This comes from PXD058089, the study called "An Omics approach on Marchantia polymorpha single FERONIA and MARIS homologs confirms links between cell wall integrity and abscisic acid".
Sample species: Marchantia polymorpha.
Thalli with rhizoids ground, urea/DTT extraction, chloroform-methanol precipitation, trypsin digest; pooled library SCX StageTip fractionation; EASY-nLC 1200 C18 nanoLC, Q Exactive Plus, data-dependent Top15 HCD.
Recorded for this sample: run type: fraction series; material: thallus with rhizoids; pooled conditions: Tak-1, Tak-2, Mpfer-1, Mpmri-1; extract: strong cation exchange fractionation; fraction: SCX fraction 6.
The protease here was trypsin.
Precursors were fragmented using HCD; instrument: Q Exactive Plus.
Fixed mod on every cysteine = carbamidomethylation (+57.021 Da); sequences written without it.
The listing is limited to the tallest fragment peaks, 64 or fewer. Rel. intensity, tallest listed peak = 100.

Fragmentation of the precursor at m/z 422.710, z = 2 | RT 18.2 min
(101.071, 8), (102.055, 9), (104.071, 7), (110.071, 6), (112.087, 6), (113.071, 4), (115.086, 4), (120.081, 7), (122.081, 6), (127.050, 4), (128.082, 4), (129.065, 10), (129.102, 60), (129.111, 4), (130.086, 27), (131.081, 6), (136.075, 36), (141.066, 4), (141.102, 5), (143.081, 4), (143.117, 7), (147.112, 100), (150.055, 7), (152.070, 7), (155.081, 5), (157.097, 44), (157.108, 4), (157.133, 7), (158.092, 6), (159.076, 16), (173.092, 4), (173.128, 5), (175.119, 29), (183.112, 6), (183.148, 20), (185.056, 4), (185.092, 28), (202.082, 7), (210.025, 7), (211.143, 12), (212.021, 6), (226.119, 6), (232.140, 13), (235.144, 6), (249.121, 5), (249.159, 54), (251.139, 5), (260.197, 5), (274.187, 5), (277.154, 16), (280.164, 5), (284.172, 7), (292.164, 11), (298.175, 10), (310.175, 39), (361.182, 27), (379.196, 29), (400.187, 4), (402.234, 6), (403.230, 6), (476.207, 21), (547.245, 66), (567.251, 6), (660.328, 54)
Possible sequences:
* SPLADEGR [99%]
PTMs: none; Formula: C34H57N11O14; Monoisotopic mass: 843.4086 Da; Share of listed intensity explained: 37%; From protein: Protein-serine/threonine kinase (Mp_3g24810, A0AAF6B4G9); Measured neutral mass: 843.405 Da; Order not fixed by the main ion series: none
Peaks accounted for: 102.055: imm(E); 112.087: imm(R-NH3); 129.111: imm(R); 157.097: a2+; 157.108: y1-H2O+; 158.092: y1-NH3+; 175.119: y1+; 185.092: b2+; 232.140: y2+; 280.164: b3-H2O+; 298.175: b3+; 361.182: y3+; 379.196: y7++; 476.207: y4+; 547.245: y5+; 660.328: y6+